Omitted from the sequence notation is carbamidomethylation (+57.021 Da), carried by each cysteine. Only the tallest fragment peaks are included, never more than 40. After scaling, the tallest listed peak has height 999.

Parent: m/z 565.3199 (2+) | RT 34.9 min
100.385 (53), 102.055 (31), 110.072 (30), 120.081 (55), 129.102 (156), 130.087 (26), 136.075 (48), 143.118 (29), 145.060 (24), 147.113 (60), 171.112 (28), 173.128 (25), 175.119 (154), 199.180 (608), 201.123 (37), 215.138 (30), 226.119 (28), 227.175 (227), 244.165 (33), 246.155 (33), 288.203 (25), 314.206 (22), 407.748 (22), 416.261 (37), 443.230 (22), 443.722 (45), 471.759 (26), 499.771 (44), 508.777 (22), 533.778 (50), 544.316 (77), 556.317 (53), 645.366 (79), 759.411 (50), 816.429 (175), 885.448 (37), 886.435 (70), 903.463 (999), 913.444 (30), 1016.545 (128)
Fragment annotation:
145.060: int(SG)
173.128: int(LS-CO)
175.119: y1
199.180: a2
201.123: int(LS)
227.175: b2
288.203: y2
314.206: b3
416.261: y3
443.230: y8-H2O 2+
443.722: y8-NH3 2+
499.771: y9-H2O 2+
508.777: y9 2+
544.316: y4
556.317: precursor-H2O 2+
645.366: y5
759.411: y6
816.429: y7
885.448: y8-H2O
886.435: y8-NH3
903.463: y8
1016.545: y9
ID: ILSGNTQQLR
Assignment confidence: 99%
Molecular formula: C47H84N16O16
Calculated monoisotopic mass: 1128.6251 Da
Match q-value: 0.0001
Source protein: Retinoblastoma-associated protein A-box domain-containing protein (AXG93_1587s1240, A0A176WQS8)
Taxon: Marchantia polymorpha

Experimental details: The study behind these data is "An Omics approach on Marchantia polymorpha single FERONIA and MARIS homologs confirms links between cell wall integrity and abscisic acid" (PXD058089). The sample derives from Marchantia polymorpha. Recorded for this sample: run type: fraction series; material: thallus with rhizoids; pooled conditions: Tak-1, Tak-2, Mpfer-1, Mpmri-1; extract: strong cation exchange fractionation; fraction: SCX fraction 7. Proteins were cut into peptides with trypsin. The measurements used Q Exactive Plus as the mass spectrometer and HCD for fragmentation.